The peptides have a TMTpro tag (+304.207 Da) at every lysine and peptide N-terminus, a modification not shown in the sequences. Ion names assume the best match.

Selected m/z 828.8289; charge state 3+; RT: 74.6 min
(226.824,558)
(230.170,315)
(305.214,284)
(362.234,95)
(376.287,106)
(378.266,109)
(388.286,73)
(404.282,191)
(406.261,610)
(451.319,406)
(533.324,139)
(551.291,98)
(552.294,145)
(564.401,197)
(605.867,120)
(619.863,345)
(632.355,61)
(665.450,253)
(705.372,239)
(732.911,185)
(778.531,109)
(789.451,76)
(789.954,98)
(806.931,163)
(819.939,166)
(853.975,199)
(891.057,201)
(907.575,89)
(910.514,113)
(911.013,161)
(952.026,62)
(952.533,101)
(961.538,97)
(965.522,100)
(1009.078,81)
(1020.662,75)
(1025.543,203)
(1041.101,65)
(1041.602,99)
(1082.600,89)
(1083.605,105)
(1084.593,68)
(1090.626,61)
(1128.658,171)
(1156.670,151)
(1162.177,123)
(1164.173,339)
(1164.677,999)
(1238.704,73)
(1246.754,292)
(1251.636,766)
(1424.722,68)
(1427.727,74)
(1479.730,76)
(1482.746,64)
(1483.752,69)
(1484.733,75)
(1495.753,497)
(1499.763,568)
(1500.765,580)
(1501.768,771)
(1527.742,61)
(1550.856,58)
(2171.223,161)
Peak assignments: 305.214 (whole tag) | 376.287 (a1) | 404.282 (b1) | 451.319 (y1) | 533.324 (b2) | 564.401 (y2) | 619.863 (b6++) | 665.450 (y3) | 705.372 (b4) | 732.911 (b8++) | 778.531 (y4) | 789.451 (b9++) | 789.954 (b9++ 13C) | 853.975 (b10++) | 907.575 (y5) | 910.514 (b11++) | 911.013 (b11++ 13C) | 952.026 (b12-H2O++) | 952.533 (b12-NH3++) | 1020.662 (y6) | 1041.101 (y13++) | 1041.602 (y13++ 13C) | 1246.754 (y8)
Candidates: {"VEGDTKPELELTLK": 0.99}
Mods: only the fixed ones | Calculated mass: 2483.4668 Da | Error: -0.8 ppm | Share of listed intensity explained: 30% | Backbone bonds with an ion: 10 of 13 | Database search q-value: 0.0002 | Precursor neutral mass: 2483.465 Da | Residues whose order the peaks leave open: G3-D4, T5-K6, P7-E8

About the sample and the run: The digest was prepared with trypsin. MS/MS acquired on Orbitrap Fusion Lumos.